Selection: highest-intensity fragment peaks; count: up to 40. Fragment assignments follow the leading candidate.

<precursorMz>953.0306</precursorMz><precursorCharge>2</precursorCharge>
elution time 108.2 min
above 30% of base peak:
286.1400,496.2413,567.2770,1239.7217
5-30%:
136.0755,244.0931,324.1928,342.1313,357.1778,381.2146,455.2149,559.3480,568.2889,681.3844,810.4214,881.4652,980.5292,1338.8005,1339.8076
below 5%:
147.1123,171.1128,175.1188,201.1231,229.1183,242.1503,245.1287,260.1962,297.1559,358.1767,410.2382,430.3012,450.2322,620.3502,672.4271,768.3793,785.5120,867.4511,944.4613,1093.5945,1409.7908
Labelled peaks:
- y1, 147.1123
- int LG, 171.1128
- int GDA, 244.0931
- y2, 260.1962
- int LGD, 286.1400
- b3, 324.1928
- int PDE, 342.1313
- int LGDA, 357.1778
- b4, 381.2146
- y4, 430.3012
- int PDEI, 455.2149
- b5, 496.2413
- y5, 559.3480
- b6, 567.2770
- y6, 672.4271
- int PDEILI, 681.3844
- y7, 785.5120
- y11, 1239.7217
- y12, 1338.8005
- y12 isotope, 1339.8076
Best match: [Glu->pyro-Glu]-EVLGDAVPDEILIEAVLK
Certainty: moderate
Observed mass: 1904.047 Da

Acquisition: The sample material stems from Homo sapiens. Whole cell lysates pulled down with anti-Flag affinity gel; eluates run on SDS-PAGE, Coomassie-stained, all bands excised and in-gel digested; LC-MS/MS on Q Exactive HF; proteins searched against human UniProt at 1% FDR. Conditions of this sample: material: cells; extract: anti-Flag immunoprecipitation. The peptides come from proteins digested with trypsin. Tandem mass spectra were obtained on Q Exactive HF by means of HCD fragmentation.